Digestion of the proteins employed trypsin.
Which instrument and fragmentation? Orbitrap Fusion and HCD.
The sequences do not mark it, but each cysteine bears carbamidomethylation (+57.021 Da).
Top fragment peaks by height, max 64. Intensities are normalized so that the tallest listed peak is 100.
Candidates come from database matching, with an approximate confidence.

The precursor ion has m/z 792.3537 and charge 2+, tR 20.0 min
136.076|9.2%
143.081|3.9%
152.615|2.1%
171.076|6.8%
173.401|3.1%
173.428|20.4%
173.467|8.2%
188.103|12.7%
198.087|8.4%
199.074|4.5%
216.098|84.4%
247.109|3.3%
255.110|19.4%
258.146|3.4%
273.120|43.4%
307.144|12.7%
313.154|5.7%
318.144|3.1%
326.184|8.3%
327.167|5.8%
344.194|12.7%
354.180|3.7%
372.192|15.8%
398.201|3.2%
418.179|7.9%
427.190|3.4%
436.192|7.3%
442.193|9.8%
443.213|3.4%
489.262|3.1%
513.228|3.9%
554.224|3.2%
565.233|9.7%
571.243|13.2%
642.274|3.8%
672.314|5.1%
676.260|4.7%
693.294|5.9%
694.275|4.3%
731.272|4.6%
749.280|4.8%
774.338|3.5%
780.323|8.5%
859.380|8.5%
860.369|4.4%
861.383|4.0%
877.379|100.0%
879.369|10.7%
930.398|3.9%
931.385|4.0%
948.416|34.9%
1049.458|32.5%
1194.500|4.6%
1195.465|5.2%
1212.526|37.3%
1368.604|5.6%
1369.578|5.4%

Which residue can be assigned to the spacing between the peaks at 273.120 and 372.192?
Gap 99.072: valine (V), residue mass 99.068.

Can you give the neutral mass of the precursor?
Subtract 1.00728 from the m/z and multiply the result by 2: 1582.693 Da.

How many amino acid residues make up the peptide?
It has 14 residues.

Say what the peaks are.
136.076: Imm-Y; 188.103: a2; 198.087: b2-H2O; 199.074: b2-NH3; 216.098: b2; 255.110: b3-H2O; 258.146: int. TGV; 273.120: b3; 307.144: y2; 313.154: int. PSQ; 344.194: a4; 354.180: b4-H2O; 372.192: b4; 418.179: y3-H2O; 436.192: y3; 442.193: int. PSQE; 565.233: y4; 676.260: y5-NH3; 693.294: y5; 731.272: int. PSQEEC; 780.323: y6; 877.379: y7; 930.398: y8-H2O; 931.385: y8-NH3; 948.416: y8; 1049.458: y9; 1194.500: y10-H2O; 1212.526: y10; 1368.604: y12

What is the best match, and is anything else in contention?
NTGVYTAPSQEECK
Match confidence: firm

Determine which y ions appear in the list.
y2, y3, y4, y5, y6, y7, y8, y9, y10 and y12.

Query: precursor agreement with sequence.
The error is -0.3 ppm, given a calculated m/z of 792.3539.

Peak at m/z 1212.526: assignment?
m/z 1212.526 is identified as y10, representing the last 10 residues (YTAPSQEECK), charge 1+.